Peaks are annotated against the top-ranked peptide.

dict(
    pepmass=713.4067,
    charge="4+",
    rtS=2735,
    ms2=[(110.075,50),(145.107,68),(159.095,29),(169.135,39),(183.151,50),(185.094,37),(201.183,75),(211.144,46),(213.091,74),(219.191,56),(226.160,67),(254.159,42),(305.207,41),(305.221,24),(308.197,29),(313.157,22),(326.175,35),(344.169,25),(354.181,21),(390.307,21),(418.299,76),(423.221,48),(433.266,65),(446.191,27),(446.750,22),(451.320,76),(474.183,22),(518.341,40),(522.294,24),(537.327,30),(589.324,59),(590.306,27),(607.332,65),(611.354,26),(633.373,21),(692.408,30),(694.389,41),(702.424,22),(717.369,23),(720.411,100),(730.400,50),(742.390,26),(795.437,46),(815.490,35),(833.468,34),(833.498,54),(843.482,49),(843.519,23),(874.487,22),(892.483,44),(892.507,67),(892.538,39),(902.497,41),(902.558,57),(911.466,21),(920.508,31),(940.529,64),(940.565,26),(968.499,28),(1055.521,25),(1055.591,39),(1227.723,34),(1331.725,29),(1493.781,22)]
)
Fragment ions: 451.320 [y1 +K(+304.21)], 226.160 [y1²⁺], 694.389 [y3 +NE], 795.437 [y4 +T], 892.507 [y5 +P], 446.750 [y5²⁺], 433.266 [b1 +(+304.21)-Q], 607.332 [b3 +SS], 720.411 [b4 +L], 833.498 [b5 +L], 1227.723 [b9], 874.487 [y5-H2O], 589.324 [b3-H2O], 590.306 [b3-NH3], 815.490 [b5-H2O], 308.197 [internal-PPL], 423.221 [internal-PLPD]
Candidate peptides: {"(+304.21)-QSSLLSPPLPLPDLPVPTNEK(+304.21)": "strong, 90%"}
Modifications: an iTRAQ 8-plex tag on the N-terminus and an iTRAQ 8-plex tag on K21
Monoisotopic mass: 2849.6364 Da
Cleavages seen: 9 of 20
Order not shown by the fragments: S6-L9, P10-V16, N19-E20

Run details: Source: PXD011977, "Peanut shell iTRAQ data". The sample comes from Arachis hypogaea. Experimental condition: run type: fraction series; material: shell; extract: high-pH reversed-phase peptide fraction; itraq channels: mixed treatment conditions. Digest: trypsin. The spectra were recorded on TripleTOF 5600.